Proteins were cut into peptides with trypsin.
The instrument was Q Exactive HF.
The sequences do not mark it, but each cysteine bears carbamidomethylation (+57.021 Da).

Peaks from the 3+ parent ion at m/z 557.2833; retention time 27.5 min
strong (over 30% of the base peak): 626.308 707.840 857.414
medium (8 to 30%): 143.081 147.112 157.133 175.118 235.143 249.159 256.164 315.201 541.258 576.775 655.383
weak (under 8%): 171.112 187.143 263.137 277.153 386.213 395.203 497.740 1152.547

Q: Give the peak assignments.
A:
- y1, 147.112
- y3, 315.201
- y8, 857.414
- y9++, 497.740
- y10++, 541.258
- y11, 1152.547
- y11++, 576.775
- y12++, 626.308
- y13++, 707.840
- b2, 143.081
- b3, 256.164
- internal-VA, 171.112
- internal-YV-CO, 235.143
- internal-LY-CO, 249.159
- internal-YV, 263.137
- internal-LY, 277.153
- internal-VASH, 395.203

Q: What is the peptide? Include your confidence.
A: AALYVASHPGEVCPAK (confidence 99%)

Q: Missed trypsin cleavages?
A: No missed sites.

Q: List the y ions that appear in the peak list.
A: y1, y3, y8, y9, y10, y11, y12 and y13.

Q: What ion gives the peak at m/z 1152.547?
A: The signal at m/z 1152.547 is annotated y11: the last 11 residues (ASHPGEVCPAK), charge 1+.

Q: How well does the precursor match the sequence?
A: The calculated m/z equals 557.2837; accordingly, the error equals -0.8 ppm.